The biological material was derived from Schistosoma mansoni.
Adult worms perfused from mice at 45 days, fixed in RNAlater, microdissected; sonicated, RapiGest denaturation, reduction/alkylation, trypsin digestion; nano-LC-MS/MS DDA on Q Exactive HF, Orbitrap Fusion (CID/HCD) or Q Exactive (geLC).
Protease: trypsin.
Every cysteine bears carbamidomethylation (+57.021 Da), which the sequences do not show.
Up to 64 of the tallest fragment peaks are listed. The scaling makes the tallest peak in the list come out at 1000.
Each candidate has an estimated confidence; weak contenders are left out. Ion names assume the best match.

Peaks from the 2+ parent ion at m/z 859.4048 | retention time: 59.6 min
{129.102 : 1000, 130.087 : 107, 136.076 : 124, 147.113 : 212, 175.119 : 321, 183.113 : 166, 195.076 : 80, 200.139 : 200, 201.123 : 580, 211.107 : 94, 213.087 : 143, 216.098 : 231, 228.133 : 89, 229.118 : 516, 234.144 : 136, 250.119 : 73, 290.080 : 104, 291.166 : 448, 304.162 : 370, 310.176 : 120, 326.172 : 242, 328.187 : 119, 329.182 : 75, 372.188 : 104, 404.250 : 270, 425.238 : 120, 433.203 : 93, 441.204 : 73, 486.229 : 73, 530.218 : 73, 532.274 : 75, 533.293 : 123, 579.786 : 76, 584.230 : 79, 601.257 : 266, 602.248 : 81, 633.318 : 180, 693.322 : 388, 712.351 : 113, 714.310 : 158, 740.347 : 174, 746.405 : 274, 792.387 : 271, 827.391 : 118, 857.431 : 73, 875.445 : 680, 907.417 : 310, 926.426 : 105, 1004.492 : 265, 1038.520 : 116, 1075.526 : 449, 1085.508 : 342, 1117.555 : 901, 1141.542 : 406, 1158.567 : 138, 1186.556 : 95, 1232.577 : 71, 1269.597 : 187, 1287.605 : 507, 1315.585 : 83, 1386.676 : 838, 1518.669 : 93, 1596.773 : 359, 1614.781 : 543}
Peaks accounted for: 147.113 -> y1, 234.144 -> y2, 291.166 -> y3, 404.250 -> y4, 533.293 -> y5, 693.322 -> y6, 792.387 -> y7, 907.417 -> y8, 1117.555 -> y10, 1232.577 -> y11, 1518.669 -> y14, 200.139 -> b2, 372.188 -> b4, 486.229 -> b5, 601.257 -> b6, 926.426 -> b9, 129.102 -> y1-18, 130.087 -> y1-17, 183.113 -> b2-17, 584.230 -> b6-17, 326.172 -> internal DPI, 328.187 -> internal IDV, 425.238 -> internal PIDV, 714.310 -> internal PIDVCE
Candidates, best first:
1) AKGDNDPIDVCEIGSK (confidence 0.99)
Mods: only the fixed ones
Molecular formula: C70H116N20O28S
Monoisotopic mass: 1716.7989 Da
Error: -2.2 ppm
Residues the ladder does not order: A1-K2, G3-D4, P7-I8